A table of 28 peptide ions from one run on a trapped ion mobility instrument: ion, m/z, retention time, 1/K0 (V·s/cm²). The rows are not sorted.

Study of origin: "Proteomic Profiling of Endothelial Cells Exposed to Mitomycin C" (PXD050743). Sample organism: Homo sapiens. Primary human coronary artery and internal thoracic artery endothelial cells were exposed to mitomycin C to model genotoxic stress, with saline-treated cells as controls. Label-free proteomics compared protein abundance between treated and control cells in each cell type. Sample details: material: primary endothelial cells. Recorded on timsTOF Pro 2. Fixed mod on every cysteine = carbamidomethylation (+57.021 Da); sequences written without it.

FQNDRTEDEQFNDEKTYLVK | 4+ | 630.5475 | 20.7 min | 0.915
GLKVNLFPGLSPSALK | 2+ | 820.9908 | 50.1 min | 1.110
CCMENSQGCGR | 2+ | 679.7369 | 6.2 min | 0.947
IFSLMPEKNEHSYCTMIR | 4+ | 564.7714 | 34.6 min | 0.898
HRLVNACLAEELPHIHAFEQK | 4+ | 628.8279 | 34.3 min | 0.922
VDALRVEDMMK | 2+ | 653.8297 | 28.9 min | 1.014
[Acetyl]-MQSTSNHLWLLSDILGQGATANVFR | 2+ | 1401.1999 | 63.1 min | 1.432
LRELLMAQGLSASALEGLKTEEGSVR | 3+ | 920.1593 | 49.9 min | 1.175
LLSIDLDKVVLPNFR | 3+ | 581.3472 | 57.5 min | 0.865
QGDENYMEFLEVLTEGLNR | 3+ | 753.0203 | 63.2 min | 0.998
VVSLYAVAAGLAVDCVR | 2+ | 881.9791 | 57.6 min | 1.219
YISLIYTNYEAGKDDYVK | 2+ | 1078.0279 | 37.6 min | 1.298
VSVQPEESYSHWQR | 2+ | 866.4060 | 18.4 min | 1.089
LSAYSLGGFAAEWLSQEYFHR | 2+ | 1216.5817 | 61.4 min | 1.480
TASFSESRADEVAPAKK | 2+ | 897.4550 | 10.1 min | 1.149
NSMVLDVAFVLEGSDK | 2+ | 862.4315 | 59.5 min | 1.174
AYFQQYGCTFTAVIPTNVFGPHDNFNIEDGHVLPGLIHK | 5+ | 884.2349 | 59.1 min | 1.092
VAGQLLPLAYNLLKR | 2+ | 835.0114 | 54.5 min | 1.178
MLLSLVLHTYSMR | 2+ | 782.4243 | 53.2 min | 1.116
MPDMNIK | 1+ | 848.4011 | 29.0 min | 1.158
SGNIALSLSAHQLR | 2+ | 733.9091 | 26.8 min | 1.075
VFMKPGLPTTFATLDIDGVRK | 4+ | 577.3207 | 49.1 min | 0.932
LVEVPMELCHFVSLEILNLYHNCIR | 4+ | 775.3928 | 62.7 min | 1.017
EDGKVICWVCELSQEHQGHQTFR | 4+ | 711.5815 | 36.8 min | 0.918
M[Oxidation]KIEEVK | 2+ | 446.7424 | 37.6 min | 0.807
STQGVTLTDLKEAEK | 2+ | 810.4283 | 20.7 min | 1.135
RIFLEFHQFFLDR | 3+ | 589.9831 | 50.5 min | 0.865
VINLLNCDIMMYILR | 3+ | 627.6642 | 63.3 min | 0.865